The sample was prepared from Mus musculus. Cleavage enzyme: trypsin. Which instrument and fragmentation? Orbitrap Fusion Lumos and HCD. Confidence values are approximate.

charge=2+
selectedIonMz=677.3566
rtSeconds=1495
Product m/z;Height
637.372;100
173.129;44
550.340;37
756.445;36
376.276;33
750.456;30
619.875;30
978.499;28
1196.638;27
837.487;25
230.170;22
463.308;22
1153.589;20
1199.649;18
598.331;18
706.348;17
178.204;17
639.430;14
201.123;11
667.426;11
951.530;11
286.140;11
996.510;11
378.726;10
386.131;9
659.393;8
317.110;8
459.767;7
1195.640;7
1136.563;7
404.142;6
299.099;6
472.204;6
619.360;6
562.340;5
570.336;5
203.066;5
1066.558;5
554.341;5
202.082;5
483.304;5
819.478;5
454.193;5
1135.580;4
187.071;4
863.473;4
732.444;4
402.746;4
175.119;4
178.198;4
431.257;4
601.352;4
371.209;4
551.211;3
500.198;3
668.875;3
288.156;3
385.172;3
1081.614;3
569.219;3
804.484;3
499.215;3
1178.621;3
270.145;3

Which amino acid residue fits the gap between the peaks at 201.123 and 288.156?
Between the peaks lies a gap of 87.033, matching serine (S), for which the residue mass is 87.032.

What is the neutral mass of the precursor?
Take the m/z, subtract 1.00728, multiply what remains by 2, and you get 1352.699 Da.

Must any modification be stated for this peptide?
Yes, a TMT 6/10/11-plex tag on K11.

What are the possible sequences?
TVSDNSLSSSK[+229.1629]
Confidence: 99%

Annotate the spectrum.
a2+ 173.129, b2+ 201.123, internal-NS 202.082, internal-SD 203.066, intact tag 230.170, b3-H2O+ 270.145, b3+ 288.156, internal-SDN-H2O 299.099, internal-SDN 317.110, y1+ 376.276, b4-H2O+ 385.172, internal-SDNS 404.142, y2+ 463.308, b5-H2O+ 499.215, b5-NH3+ 500.198, y3+ 550.340, y4-H2O+ 619.360, y4+ 637.372, y5-H2O+ 732.444, y5+ 750.456, y6-H2O+ 819.478, y6+ 837.487, y7+ 951.530, y8+ 1066.558, y9-H2O+ 1135.580, y9-NH3+ 1136.563, y9+ 1153.589

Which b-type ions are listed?
b2 and b3.

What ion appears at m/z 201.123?
Ion: b2+. m/z: 201.123. Corresponds to the first 2 residues (TV), charge 1+.

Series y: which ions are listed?
y1, y2, y3, y4, y5, y6, y7, y8 and y9.

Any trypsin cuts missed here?
Zero missed sites.